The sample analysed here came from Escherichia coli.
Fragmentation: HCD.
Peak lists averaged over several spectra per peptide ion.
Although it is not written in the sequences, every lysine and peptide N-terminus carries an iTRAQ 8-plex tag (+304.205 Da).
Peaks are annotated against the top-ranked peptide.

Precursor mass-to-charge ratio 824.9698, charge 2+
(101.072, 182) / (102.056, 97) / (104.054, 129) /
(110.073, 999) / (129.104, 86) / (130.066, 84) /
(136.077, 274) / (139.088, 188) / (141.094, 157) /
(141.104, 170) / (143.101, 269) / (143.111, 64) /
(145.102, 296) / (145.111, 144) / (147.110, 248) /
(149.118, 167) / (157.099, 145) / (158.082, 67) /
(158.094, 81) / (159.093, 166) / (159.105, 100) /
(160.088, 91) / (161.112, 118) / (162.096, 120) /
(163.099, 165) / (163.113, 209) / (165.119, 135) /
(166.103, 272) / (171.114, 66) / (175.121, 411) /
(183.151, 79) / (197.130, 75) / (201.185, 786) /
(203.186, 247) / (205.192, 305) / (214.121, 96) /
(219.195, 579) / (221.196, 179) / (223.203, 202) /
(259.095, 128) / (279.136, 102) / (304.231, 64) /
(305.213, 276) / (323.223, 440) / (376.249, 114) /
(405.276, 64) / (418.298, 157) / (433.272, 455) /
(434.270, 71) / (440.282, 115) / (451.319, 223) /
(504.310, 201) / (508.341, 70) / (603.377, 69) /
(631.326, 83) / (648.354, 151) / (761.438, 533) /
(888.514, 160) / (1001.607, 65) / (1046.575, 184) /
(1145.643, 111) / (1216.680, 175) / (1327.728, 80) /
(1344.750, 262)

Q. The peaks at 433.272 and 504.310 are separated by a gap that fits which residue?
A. With a residue mass of 71.037, alanine (A) matches the gap of 71.038.

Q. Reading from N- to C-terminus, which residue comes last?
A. Arginine, i.e. R.

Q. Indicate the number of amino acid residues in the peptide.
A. Residues: 12.

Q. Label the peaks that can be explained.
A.
| m/z | ion |
|---|---|
| 101.072 | immonium Q |
| 158.094 | y1-NH3+ |
| 175.121 | y1+ |
| 305.213 | whole tag |
| 405.276 | a1+ |
| 433.272 | b1+ |
| 434.270 | b1+ 13C |
| 504.310 | b2+ |
| 603.377 | b3+ |
| 631.326 | y5-NH3+ |
| 648.354 | y5+ |
| 761.438 | y6+ |
| 888.514 | b6+ |
| 1001.607 | b7+ |
| 1046.575 | y9+ |
| 1145.643 | y10+ |
| 1216.680 | y11+ |

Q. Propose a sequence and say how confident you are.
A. QAVGLDLPFQTR (confidence 99%)

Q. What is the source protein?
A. Ribonucleoside-diphosphate reductase 1 subunit beta (nrdB, P69924), residues 318 to 329.